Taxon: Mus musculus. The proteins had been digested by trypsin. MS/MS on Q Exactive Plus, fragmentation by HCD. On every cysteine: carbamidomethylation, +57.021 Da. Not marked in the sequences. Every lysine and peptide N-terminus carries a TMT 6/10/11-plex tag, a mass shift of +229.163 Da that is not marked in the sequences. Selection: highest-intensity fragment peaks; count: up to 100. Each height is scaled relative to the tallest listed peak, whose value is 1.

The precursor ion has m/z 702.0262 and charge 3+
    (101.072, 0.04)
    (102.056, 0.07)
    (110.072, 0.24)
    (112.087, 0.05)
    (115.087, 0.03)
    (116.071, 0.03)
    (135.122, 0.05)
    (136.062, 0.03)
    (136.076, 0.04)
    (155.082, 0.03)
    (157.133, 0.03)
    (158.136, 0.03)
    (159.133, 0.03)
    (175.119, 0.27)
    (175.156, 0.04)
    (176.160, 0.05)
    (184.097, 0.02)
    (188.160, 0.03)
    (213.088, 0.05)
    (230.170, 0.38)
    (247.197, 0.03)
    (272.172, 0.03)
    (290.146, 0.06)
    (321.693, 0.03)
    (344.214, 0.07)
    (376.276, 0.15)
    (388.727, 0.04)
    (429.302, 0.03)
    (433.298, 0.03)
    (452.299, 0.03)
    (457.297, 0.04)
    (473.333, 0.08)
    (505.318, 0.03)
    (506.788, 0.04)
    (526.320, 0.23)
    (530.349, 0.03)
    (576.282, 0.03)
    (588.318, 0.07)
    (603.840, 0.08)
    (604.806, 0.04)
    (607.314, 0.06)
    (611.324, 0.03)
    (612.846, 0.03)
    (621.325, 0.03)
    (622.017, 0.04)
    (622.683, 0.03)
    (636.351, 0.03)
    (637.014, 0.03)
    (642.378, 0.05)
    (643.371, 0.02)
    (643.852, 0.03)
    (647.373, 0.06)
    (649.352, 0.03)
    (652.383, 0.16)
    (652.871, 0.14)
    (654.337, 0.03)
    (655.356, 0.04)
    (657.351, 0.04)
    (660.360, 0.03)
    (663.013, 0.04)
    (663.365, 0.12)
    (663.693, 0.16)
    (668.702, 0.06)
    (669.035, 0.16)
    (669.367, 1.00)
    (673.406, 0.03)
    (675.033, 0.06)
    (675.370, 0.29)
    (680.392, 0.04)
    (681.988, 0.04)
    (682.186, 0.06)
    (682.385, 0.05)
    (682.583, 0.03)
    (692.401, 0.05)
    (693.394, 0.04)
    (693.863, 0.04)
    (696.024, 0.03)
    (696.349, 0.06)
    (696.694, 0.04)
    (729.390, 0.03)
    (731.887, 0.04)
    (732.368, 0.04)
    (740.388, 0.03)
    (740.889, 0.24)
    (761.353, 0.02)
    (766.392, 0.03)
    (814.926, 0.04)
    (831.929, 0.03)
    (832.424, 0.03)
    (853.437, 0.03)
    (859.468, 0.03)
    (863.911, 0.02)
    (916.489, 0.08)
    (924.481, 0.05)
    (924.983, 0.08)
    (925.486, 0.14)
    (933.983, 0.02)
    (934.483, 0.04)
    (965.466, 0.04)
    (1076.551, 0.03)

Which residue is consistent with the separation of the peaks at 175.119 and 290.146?
Difference 115.027, in line with aspartate (D) (residue mass 115.027).

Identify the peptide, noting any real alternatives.
1) NIS(+79.97)PGLHNGEKEDR 99%

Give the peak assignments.
175.119 is y1; 290.146 is y2; 388.727 is y4++; 1076.551 is y7; 607.314 is y8++; 740.889 is y11++; 344.214 is b1; 457.297 is b2; 731.887 is y11-H2O++; 732.368 is y11-NH3++; 526.320 is b3-H3PO4; 680.392 is b5-H3PO4; 916.489 is b13-H3PO4++; 429.302 is a2; 669.367 is prec-H3PO4+++; 696.024 is prec-H2O+++; 696.349 is prec-NH3+++; 102.056 is imm(E); 110.072 is imm(H); 112.087 is imm(R-NH3); 230.170 is whole tag

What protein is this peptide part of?
1-phosphatidylinositol 3-phosphate 5-kinase (Pikfyve, Q9Z1T6), residues 1546 to 1559.

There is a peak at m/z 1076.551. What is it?
m/z 1076.551 is labelled y7, which refers to the last 7 residues (NGEKEDR), charge 1+.